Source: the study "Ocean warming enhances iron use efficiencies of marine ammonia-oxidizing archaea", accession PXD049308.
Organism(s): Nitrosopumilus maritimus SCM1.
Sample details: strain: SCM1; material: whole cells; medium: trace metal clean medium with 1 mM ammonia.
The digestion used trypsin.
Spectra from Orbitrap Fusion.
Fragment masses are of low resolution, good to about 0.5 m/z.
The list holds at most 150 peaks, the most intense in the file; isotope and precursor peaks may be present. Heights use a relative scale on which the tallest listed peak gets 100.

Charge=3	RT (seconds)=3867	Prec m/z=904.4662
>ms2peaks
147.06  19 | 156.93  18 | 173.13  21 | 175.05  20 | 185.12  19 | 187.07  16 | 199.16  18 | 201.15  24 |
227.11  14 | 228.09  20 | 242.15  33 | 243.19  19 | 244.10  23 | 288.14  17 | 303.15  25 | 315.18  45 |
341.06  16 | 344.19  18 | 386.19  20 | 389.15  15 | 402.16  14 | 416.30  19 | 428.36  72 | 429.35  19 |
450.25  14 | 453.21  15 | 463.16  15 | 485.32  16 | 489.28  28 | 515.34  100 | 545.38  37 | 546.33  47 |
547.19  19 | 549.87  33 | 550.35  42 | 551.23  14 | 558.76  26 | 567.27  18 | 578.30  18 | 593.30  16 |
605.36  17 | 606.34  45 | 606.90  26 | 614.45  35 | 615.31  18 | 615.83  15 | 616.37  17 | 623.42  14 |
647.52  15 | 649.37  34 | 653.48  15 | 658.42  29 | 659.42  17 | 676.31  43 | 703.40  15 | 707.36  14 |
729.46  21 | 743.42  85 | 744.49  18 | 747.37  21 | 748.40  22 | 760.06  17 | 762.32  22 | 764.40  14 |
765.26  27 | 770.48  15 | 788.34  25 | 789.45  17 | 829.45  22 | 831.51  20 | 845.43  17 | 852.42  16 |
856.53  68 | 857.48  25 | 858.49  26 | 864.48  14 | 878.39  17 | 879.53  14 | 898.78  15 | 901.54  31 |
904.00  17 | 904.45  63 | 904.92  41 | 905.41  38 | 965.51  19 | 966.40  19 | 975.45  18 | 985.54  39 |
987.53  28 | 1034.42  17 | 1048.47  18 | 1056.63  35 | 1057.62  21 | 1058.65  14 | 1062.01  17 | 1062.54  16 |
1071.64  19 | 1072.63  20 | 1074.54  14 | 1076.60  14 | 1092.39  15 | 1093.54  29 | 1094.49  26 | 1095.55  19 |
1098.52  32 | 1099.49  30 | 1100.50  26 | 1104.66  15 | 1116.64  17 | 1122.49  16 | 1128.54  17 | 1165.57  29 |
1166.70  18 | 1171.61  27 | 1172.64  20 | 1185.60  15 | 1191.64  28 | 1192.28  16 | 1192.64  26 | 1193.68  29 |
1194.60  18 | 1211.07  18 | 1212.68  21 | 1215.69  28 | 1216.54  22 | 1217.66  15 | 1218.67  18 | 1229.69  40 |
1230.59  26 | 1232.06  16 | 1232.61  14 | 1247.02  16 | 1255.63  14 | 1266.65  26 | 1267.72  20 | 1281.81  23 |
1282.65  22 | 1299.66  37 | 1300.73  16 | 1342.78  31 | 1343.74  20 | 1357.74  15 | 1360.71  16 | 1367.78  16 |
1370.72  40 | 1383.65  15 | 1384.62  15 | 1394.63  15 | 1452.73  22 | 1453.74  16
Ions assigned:
ion	m/z
y1	147.06
b2	185.12
b3	242.15
y5	489.28
y6	546.33
y6 13C	547.19
b8	747.37
y8	788.34
y8 13C	789.45
prec-H2O³⁺	898.78
y9	901.54
y11	1071.64
b11-H2O or b22-H2O²⁺	1074.54
y13	1215.69
y13 13C	1216.54
b12	1255.63
b14	1383.65
b14 13C	1384.62
Peptide call: ALGTGLAYDETYAGIGSGIIELGPSTGK
Assignment confidence: 0.90
Modified residues: none
Error: +2.4 ppm
Source protein: Peptidase (Nmar_1648, A9A1M9)
Residues: 444-471
Precursor neutral mass: 2710.377 Da
Residues the ladder does not order: A1-L2, T4-Y8, D9-Y12, A13-G14, G16-S17, G18-I19, E21-L22, P24-G27